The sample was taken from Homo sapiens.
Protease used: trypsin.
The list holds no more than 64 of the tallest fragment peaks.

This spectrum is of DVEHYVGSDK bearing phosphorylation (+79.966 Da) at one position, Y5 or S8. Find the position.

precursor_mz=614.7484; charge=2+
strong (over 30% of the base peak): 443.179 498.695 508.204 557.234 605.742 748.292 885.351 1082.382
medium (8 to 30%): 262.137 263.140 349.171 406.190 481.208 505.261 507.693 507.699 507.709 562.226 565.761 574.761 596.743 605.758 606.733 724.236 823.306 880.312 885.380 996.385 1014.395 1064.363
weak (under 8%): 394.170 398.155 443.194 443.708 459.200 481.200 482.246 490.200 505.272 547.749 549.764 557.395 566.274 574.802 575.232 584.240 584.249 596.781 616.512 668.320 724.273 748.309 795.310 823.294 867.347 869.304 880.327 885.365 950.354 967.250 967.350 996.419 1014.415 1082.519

The signal assigned to y4 at 406.190, b5 at 724.236 and b6 at 823.306 is compatible with Y5 and not with S8. The modification resides on Y5; written in full, DVEHY[+79.9663]VGSDK.

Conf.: 99%
Fragment assignments:
262.137 y2
349.171 y3
406.190 y4
443.179 y7^2
481.208 b4
498.695 y8-18^2
505.261 y5
507.699 y8^2
508.204 y8^2 isotope
557.234 y9^2
565.761 precursor-98^2
605.742 precursor-18^2
724.236 b5
748.292 y6
795.310 a6
823.306 b6
867.347 y7-18
880.327 b7
885.351 y7
967.350 b8
996.385 y8-18
1014.395 y8
1064.363 b9-18
1082.382 b9